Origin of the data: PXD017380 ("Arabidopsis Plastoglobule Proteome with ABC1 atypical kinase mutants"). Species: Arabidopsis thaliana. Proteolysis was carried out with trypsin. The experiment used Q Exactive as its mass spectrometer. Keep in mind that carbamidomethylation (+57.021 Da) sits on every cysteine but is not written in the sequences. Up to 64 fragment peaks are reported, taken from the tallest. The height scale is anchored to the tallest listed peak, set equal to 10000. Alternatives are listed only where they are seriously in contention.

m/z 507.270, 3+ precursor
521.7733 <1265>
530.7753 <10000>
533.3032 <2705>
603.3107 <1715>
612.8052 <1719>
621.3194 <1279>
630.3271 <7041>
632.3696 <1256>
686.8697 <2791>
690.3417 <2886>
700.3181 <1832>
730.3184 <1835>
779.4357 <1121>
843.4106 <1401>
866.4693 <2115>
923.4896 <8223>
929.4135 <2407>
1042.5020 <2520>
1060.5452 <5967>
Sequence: FIAQHGSFVSDLAK [0.99]
Modifications: none | Elemental formula: C70H106N18O20 | Calculated mass: 1518.7831 Da | Bond coverage: 7 of 13 | Neutral mass: 1518.788 Da | Residues the ladder does not order: A3-Q4, V9-K14
Peak identities:
y(6): 632.37
y(7): 779.44
y(8): 866.47
y(9): 923.49
y(10): 1060.55
y(10)^2: 530.78
y(12)^2: 630.33
y(13)^2: 686.87
y(10)-18^2: 521.77
y(12)-18^2: 621.32